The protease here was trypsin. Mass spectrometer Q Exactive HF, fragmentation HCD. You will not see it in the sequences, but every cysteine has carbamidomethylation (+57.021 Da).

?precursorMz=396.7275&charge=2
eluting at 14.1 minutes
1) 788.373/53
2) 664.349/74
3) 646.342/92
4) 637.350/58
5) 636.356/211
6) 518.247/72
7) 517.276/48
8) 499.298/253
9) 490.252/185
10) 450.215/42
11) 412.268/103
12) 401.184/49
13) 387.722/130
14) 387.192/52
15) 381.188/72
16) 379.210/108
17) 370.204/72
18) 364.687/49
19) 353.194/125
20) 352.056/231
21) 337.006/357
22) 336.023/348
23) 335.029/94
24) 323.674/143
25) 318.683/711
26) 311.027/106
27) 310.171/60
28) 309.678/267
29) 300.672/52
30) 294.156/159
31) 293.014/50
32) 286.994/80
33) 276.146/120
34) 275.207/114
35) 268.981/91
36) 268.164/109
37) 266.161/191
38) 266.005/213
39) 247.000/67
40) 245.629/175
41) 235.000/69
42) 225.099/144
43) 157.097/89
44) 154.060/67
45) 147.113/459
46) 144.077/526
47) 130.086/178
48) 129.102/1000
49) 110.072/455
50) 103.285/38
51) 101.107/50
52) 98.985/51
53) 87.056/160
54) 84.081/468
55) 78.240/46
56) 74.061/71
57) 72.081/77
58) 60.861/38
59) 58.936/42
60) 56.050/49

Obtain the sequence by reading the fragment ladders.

The precursor appears at m/z 396.7275 with charge 2+; its neutral mass is 791.440 Da.

The y-ion series, read from the C-terminus, with a start of 19.018 (water plus a proton):
y1 147.113: +128.095 = K
y2 275.207: +128.094 = K
y3 412.268: +137.061 = H
y4 499.298: +87.030 = S
y5 636.356: +137.058 = H
Beyond the last y ion, up to the whole peptide (MH+): 156.09 = a gap consistent with R, or G + V

b fragments, read from the N-terminus, starting with one proton (1.007):
b ion 157.097: +156.090 = a gap consistent with R, or G + V
b ion 294.156: +137.059 = H
b ion 381.188: +87.032 = S
b ion 518.247: +137.059 = H
b ion 646.342: +128.095 = K
Going from the last b ion to the whole peptide (MH+ minus water): 128.10 = K

The steps fix [156.090]HSHKK, where a mass stands for residues that they leave open.

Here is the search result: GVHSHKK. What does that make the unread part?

GV accounts for the 156.090 gap (calc. 156.090).
The peptide's calculated mass is 791.440 Da.

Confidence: very likely
Peaks accounted for:
ion	m/z
immonium V	72.081
immonium K-NH3	84.081
immonium K	101.107
immonium H	110.072
a2	129.102
y1-NH3	130.086
y1	147.113
b2	157.097
int(HS)	225.099
a3	266.161
y2	275.207
b3-H2O	276.146
b3	294.156
y5-H2O 2+	309.678
y5-NH3 2+	310.171
y5 2+	318.683
b6 2+	323.674
a4	353.194
b4	381.188
prec-H2O 2+	387.722
y3	412.268
a5	490.252
y4	499.298
b5	518.247
y5	636.356
b6	646.342